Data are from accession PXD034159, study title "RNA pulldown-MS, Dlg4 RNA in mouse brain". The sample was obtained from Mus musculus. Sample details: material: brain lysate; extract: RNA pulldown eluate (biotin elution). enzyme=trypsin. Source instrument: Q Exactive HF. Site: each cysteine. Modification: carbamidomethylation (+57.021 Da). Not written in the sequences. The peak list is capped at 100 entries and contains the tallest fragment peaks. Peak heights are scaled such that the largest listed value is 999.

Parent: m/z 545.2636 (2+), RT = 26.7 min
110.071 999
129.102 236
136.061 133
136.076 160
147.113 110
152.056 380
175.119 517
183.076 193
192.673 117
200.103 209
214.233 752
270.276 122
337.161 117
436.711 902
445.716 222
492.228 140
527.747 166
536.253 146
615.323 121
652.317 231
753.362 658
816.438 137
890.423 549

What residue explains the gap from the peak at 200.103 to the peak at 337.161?
The peaks are 137.058 apart, matching histidine (H) with residue mass 137.059.

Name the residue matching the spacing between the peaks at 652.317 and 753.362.
A difference of 101.045 is observed; it matches threonine (T), residue mass 101.048.

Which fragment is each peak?
175.119: y1, 652.317: y4, 753.362: y5, 890.423: y6, 445.716: y6(2+), 200.103: b2, 337.161: b3, 436.711: y6-18(2+), 183.076: b2-17, 536.253: prec-18(2+), 110.071: H immonium, 136.076: Y immonium

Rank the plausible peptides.
AQHTQWYR
Probability correct: 0.99
Close rivals: none found